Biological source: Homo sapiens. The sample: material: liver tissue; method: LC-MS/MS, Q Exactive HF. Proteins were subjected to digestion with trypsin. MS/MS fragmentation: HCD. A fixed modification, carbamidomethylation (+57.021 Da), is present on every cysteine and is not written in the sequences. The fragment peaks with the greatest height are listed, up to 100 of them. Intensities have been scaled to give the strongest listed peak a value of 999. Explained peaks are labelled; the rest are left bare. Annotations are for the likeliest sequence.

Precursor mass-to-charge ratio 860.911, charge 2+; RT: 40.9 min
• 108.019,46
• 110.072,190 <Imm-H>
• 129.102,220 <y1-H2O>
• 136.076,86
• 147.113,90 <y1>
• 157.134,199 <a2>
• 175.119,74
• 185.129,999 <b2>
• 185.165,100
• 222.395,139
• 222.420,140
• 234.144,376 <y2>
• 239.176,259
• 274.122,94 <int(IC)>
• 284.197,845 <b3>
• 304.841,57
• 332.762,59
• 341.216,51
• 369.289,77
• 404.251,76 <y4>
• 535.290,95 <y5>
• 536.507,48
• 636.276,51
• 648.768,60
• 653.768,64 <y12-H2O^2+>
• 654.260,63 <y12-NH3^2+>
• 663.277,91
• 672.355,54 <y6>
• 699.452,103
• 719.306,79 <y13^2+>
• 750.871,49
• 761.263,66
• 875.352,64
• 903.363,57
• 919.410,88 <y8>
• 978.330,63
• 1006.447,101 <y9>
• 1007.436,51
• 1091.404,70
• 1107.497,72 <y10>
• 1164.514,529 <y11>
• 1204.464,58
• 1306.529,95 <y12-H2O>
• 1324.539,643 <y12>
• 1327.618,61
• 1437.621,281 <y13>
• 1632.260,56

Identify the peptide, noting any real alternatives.
LAVICGTSSCHMGISK [99%]

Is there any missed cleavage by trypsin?
No, none.

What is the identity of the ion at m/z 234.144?
Assignment for m/z 234.144: y2, i.e. the last 2 residues (SK), charge 1+.

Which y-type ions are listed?
y1, y2, y4, y5, y6, y8, y9, y10, y11, y12 and y13.

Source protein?
FGGY carbohydrate kinase domain-containing protein (FGGY, Q96C11), residues 289 to 304.